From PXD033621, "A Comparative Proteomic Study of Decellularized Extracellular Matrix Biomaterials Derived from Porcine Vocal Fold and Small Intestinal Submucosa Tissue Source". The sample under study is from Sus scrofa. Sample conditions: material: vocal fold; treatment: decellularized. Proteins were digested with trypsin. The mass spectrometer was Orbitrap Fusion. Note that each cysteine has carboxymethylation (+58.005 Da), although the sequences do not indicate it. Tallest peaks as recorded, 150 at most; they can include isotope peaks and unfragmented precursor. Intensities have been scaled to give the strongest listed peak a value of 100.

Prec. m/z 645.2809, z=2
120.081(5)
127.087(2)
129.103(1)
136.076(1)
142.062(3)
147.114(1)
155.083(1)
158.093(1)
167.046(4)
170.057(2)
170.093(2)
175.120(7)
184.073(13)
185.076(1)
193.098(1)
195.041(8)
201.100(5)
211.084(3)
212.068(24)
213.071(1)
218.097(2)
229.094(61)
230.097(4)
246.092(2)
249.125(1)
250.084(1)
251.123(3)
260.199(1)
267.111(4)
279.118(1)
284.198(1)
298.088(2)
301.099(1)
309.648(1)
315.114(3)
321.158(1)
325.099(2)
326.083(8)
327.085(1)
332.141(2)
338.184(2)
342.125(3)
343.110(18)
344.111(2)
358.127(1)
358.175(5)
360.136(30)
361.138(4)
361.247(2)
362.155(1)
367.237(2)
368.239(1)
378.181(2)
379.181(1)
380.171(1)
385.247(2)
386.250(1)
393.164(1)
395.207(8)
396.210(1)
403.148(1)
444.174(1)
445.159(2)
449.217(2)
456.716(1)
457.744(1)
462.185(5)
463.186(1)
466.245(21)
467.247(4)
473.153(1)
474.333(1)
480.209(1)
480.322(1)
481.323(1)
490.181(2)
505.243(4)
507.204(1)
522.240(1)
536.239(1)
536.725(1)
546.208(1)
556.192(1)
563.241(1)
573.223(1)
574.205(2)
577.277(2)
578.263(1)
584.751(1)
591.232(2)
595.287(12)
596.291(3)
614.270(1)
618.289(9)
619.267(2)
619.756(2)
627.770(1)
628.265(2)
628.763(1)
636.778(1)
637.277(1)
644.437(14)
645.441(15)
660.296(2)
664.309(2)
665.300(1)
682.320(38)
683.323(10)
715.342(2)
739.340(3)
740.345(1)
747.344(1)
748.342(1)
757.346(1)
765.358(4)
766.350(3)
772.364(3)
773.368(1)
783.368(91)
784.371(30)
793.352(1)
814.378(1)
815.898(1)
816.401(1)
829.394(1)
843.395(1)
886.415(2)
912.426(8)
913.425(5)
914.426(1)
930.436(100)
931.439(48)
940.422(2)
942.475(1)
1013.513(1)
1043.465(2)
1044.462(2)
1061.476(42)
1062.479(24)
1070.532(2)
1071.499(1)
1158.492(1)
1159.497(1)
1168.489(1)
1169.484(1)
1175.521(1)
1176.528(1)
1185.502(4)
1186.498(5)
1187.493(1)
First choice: NNMFTSEAGYR
Est. probability: 99%
Modified residues: none
Theoretical neutral mass: 1288.5506 Da
Precursor mass error: -2.6 ppm
Explained intensity: 77%
Marked peaks: 930.436 y8, 783.368 y7, 229.094 b2, 931.439 y8 isotope, 1061.476 y9, 682.320 y6, 784.371 y7 isotope, 360.136 b3, 212.068 b2-NH3, 1062.479 y9 isotope, 466.245 y4, 343.110 b3-NH3, 595.287 y5, 683.323 y6 isotope, 395.207 y3, 912.426 y8-H2O, 175.120 y1, 120.081 F immonium, 201.100 a2, 913.425 y8-H2O isotope, 467.247 y4 isotope, 765.358 y7-H2O, 230.097 b2 isotope, 361.138 b3 isotope, 251.123 int(MF-CO), 342.125 b3-H2O, 596.291 y5 isotope, 211.084 b2-H2O, 378.181 y3-NH3, 218.097 int(NM-CO), 449.217 y4-NH3, 1043.465 y9-H2O, 332.141 a3, 490.181 b4-NH3, 344.111 b3-NH3 isotope, 1044.462 y9-H2O isotope, 246.092 int(NM), 338.184 y2, 664.309 y6-H2O, 577.277 y5-H2O, 591.232 b5-NH3, 213.071 b2-NH3 isotope, 136.076 Y immonium, 158.093 y1-NH3, 321.158 y2-NH3, 396.210 y3 isotope, 636.778 precursor-NH3^2, 1158.492 y10-NH3, 279.118 int(MF), 1175.521 y10, 507.204 b4, 393.164 int(NMF), 249.125 int(FT), 914.426 y8-H2O 2nd isotope, 637.277 precursor-NH3^2 isotope, 522.240 y9-H2O^2, 456.716 y8-H2O^2, 578.263 y5-NH3, 1159.497 y10-NH3 isotope, 1176.528 y10 isotope